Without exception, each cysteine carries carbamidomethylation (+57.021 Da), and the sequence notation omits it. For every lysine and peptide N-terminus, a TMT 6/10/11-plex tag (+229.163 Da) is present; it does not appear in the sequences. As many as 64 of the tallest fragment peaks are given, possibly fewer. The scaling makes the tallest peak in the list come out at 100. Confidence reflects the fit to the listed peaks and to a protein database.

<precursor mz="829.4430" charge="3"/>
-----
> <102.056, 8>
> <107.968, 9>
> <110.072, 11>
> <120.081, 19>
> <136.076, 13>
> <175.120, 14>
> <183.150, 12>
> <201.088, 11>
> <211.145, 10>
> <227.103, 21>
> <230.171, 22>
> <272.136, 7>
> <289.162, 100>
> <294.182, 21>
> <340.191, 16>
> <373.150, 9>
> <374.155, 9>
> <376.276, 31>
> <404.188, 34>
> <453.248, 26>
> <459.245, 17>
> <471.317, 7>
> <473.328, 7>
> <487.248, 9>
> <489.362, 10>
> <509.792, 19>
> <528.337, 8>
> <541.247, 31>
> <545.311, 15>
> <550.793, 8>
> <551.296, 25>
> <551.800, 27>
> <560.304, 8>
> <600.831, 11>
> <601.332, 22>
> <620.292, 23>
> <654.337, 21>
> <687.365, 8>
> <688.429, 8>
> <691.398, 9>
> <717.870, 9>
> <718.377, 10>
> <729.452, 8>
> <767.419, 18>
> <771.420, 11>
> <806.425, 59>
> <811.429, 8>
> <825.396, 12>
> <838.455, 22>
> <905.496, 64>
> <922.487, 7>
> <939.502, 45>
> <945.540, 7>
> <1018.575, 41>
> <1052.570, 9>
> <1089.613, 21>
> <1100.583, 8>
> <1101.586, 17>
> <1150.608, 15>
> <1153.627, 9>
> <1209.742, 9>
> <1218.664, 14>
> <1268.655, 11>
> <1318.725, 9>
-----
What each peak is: 102.056 (E immonium); 110.072 (H immonium); 136.076 (Y immonium); 175.120 (y1); 201.088 (internal AE); 230.171 (whole tag); 272.136 (y2-17); 289.162 (y2); 404.188 (y3); 471.317 (b2); 528.337 (b3); 541.247 (y4); 654.337 (y5); 691.398 (b4); 767.419 (y6); 806.425 (b5); 838.455 (y7); 905.496 (b6); 922.487 (y8-17); 939.502 (y8); 1018.575 (b7); 1052.570 (y9); 1089.613 (b8); 1153.627 (y10); 1218.664 (b9); 1268.655 (y11)
Rank 1: QIGYDVLAEDTITALLHN(deam)NR - 99%
Mods: deamidation on N18
Calculated monoisotopic mass: 2485.3016 Da
Bonds covered: 18 of 19
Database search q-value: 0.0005
From protein: Inositol 1,4,5-trisphosphate-gated calcium channel ITPR1 (Itpr1, P29994)
Neutral mass: 2485.307 Da

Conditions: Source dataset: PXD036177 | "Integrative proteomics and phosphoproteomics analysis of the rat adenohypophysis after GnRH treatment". The sample originates from Rattus norvegicus. Protein digestion was performed with trypsin. Peptides were fragmented with HCD and the spectra were recorded on Q Exactive HF.